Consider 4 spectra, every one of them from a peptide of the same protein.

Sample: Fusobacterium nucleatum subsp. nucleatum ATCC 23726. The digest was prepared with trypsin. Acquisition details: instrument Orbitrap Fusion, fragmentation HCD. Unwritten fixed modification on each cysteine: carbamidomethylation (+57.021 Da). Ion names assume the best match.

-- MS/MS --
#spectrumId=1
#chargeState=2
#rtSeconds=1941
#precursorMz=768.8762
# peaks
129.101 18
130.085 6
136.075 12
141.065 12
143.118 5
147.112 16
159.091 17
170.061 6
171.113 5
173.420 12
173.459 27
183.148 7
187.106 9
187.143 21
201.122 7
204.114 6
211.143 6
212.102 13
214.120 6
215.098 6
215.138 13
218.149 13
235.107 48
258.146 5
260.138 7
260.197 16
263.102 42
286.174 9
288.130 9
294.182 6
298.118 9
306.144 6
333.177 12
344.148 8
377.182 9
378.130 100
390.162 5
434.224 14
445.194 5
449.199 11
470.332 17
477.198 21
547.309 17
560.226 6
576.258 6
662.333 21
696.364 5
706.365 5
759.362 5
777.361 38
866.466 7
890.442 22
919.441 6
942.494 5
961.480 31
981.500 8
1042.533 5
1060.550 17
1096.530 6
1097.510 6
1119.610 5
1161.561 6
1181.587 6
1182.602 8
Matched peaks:
129.101  y1-H2O
130.085  y1-NH3
143.118  VA-CO internal
147.112  y1
171.113  VA internal
187.143  LT-CO internal
201.122  y2-NH3
215.138  LT internal
218.149  y2
235.107  a2
263.102  b2
333.177  y3
378.130  b3
434.224  y4
445.194  N[+0.9840]DLT internal
449.199  a4
477.198  b4
547.309  y5
576.258  b5
662.333  y6
777.361  y7
890.442  y8
961.480  y9
1042.533  y10-H2O
1060.550  y10
Proposed peptides:
  DFDVVAIN[+0.9840]DLTDAK (prob. 0.99)

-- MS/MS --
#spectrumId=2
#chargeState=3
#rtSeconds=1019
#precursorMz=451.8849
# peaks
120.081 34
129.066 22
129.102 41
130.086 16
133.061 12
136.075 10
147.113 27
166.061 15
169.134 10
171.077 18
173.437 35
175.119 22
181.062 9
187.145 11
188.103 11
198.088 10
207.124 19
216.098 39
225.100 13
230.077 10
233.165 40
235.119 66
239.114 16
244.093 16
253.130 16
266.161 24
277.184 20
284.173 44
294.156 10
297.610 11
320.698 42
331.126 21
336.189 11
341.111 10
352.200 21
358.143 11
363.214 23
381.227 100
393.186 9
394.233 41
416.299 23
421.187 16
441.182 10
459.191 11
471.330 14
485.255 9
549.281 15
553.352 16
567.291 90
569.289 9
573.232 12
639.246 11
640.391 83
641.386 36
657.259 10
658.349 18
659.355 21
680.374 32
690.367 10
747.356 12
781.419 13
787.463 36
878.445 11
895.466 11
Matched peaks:
129.102  y1-H2O
130.086  y1-NH3
147.113  y1
188.103  a2
198.088  b2-H2O
216.098  b2
266.161  y2-H2O
284.173  y2
331.126  b3
363.214  y3-H2O
381.227  y3
421.187  DAPH internal
549.281  y5-H2O
567.291  y5
573.232  b5
680.374  y6
781.419  y7
878.445  y8-NH3
895.466  y8
Proposed peptides:
  TNDQNTLDAPHK (prob. 0.99)

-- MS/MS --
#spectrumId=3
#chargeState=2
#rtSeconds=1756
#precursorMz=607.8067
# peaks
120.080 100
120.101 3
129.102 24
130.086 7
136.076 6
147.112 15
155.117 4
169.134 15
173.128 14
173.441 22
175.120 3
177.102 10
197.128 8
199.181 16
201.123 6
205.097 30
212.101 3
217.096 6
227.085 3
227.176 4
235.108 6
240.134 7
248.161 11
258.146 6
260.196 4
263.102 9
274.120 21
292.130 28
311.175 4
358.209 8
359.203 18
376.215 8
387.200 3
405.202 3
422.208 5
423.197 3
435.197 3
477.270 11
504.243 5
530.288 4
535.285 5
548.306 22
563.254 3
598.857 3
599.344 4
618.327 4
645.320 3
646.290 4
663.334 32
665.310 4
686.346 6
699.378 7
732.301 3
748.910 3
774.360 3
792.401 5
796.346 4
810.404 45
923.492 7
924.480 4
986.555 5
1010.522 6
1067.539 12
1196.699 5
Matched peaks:
120.080  Imm-F
129.102  y1-H2O
130.086  y1-NH3
147.112  y1
173.128  SL-CO internal
177.102  a2
201.123  SL internal
205.097  b2
235.108  FD-CO internal
240.134  GSL-H2O internal
248.161  y2
258.146  GSL internal
263.102  FD internal
274.120  b3-H2O
292.130  b3
358.209  y3-H2O
376.215  y3
387.200  b4-H2O
477.270  y4
530.288  y5-H2O
548.306  y5
645.320  y6-H2O
663.334  y6
792.401  y7-H2O
810.404  y7
923.492  y8
1010.522  y9
1067.539  y10
Proposed peptides:
  FGSLFDATQTK (prob. 0.99)

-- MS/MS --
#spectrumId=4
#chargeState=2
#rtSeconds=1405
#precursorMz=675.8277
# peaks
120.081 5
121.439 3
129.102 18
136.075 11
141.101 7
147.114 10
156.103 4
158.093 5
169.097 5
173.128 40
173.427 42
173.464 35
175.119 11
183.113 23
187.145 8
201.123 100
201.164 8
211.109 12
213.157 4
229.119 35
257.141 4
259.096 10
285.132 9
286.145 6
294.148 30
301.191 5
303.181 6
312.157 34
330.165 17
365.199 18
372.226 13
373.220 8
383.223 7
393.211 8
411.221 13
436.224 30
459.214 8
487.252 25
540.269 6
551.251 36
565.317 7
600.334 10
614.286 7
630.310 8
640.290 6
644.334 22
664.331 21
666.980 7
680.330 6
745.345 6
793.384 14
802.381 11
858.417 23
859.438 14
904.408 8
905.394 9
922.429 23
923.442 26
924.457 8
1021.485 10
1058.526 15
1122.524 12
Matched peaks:
129.102  y1-H2O
147.114  y1
201.123  a2
211.109  b2-H2O
229.119  b2
294.148  y2
312.157  b3-H2O
330.165  b3
372.226  y4-CH4SO
411.221  b4-H2O
436.224  y4
487.252  y5-CH4SO
540.269  b5-H2O
551.251  y5
600.334  y6-CH4SO
664.331  y6
793.384  y7
858.417  y8-CH4SO
904.408  y8-H2O
905.394  y8-NH3
922.429  y8
1021.485  y9
1122.524  y10
Proposed peptides:
  EVTVEEIN[+0.9840]AAM[+15.9949]K (prob. 0.99)

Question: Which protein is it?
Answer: Glyceraldehyde-3-phosphate dehydrogenase (gap, D5RAR0).

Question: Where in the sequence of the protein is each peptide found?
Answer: DFDVVAINDLTDAK (26-39), TNDQNTLDAPHK (181-192), EVTVEEINAAMK (252-263), FGSLFDATQTK (287-297).

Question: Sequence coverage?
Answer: 49 of 335 residues, which is 15%.